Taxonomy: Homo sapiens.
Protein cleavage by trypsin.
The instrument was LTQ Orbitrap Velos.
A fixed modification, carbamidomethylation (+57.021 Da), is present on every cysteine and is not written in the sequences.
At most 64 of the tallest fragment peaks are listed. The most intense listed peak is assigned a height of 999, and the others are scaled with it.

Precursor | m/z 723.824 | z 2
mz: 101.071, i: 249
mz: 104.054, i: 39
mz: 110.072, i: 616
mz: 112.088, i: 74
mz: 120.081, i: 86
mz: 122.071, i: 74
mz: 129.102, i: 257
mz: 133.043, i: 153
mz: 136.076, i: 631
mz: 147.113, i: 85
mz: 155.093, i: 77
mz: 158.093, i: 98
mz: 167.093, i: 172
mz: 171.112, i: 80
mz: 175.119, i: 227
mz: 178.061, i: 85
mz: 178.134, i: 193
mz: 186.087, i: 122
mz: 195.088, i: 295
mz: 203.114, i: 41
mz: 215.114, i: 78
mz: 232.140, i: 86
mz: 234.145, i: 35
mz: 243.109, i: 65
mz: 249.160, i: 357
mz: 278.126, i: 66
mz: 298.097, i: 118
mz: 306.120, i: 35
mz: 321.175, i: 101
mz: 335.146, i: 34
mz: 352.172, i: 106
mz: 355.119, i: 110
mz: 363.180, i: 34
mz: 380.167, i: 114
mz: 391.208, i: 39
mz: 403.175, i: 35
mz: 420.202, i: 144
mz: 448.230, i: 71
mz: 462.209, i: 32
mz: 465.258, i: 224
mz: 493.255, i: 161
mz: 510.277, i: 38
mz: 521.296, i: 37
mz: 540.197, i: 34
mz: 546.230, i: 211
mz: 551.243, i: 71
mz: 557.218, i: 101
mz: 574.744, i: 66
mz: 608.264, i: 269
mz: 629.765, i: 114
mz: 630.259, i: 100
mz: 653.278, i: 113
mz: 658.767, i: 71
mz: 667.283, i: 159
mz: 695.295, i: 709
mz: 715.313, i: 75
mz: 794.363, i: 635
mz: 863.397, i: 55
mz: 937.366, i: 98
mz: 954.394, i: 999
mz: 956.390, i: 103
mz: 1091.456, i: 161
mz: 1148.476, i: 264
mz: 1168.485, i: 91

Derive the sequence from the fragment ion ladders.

At charge 2+, a precursor m/z of 723.824 gives a neutral mass of 1445.633 Da.

y ladder from the C-terminus, baseline water + proton = 19.018:
y1 175.119: +156.101 = R
y2 232.140: +57.021 = G
y3 363.180: +131.040 = M
y4 420.202: +57.022 = G
y5 551.243: +131.041 = M
y6 608.264: +57.021 = G
y7 695.295: +87.031 = S
y8 794.363: +99.068 = V
y9 954.394: +160.031 = C(+57.02)
y10 1091.456: +137.062 = H
y11 1148.476: +57.020 = G
Whole peptide (MH+) minus the last y ion: 298.16 = an unread stretch

b series from the N-terminal end, starting value H+ (1.007):
b2 171.112: +170.105 = perhaps A + V, or G + L/I (order unknown)
b 493.255: +322.143 = an unread stretch
b 653.278: +160.023 = C(+57.02)

Joining the ladders at b 171.112 and y 1148.476: 128.06 = Q

What the steps support is (170.105 Da)QGHCVSGMGMGR; they leave the rest open.

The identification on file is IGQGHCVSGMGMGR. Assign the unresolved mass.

The gap of 170.105 is IG, calculated 170.106.
Its calculated mass is 1445.633 Da, and the precursor gives 1445.633.

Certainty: confident, 99%
Peak labels: y1 175.119, y2 232.140, y3 363.180, y4 420.202, y5 551.243, y6 608.264, y7 695.295, y8 794.363, y9 954.394, y10 1091.456, y10++ 546.230, y11 1148.476, y11++ 574.744, y13++ 667.283, b2 171.112, b5 493.255, b6 653.278, y1-NH3 158.093, y2-NH3 215.114, y4-NH3 403.175, y9-NH3 937.366, y12-H2O++ 629.765, y12-NH3++ 630.259, y13-NH3++ 658.767, a5 465.258, prec-NH3++ 715.313, int(GH-CO) 167.093, int(GQ) 186.087, int(GH) 195.088, int(GQG) 243.109, int(HC) 298.097, int(GHC) 355.119, int(GQGH) 380.167, Imm-Q 101.071, Imm-M 104.054, Imm-H 110.072, Imm-R-NH3 112.088, Imm-C(cam) 133.043